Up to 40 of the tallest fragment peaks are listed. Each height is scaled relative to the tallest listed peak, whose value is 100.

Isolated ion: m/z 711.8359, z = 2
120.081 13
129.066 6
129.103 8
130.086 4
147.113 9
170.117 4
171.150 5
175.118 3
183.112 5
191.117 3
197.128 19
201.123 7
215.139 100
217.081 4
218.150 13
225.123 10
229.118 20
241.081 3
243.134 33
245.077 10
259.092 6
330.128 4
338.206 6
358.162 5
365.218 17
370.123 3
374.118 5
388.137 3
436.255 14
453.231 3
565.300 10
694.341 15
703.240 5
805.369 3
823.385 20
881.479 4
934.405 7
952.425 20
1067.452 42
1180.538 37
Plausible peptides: {"EILDEEEEAFAK": 0.99}
Modified residues: none | Elemental formula: C62H95N13O25 | Calculated monoisotopic mass: 1421.6562 Da | Mass error: +0.7 ppm | Intensity explained: 88% | Taxon: Verticillium dahliae | Order not shown by the fragments: E1-I2
Identified fragments: 215.14 -> a2+; 1067.45 -> y9+; 1180.54 -> y10+; 243.13 -> b2+; 229.12 -> internal LD; 823.39 -> y7+; 952.43 -> y8+; 365.22 -> y3+; 694.34 -> y6+; 436.26 -> y4+; 218.15 -> y2+; 120.08 -> imm(F); 245.08 -> internal DE; 565.30 -> y5+; 225.12 -> b2-H2O+; 147.11 -> y1+; 129.10 -> y1-H2O+; 201.12 -> y2-NH3+; 338.21 -> b3-H2O+; 259.09 -> internal EE; 358.16 -> internal LDE; 374.12 -> internal DEE; 330.13 -> internal EEA; 217.08 -> internal DE-CO; 130.09 -> y1-NH3+; 453.23 -> b4-H2O+; 805.37 -> y7-H2O+; 370.12 -> internal EEE-H2O; 241.08 -> internal EE-H2O; 388.14 -> internal EEE

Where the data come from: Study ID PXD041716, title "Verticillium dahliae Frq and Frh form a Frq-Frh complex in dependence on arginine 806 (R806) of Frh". Source species: Verticillium dahliae JR2. Protease for the digest: trypsin. The mass spectrometer was Q Exactive HF. Fragment peaks have been charge-reduced to 1+ wherever their charge could be determined.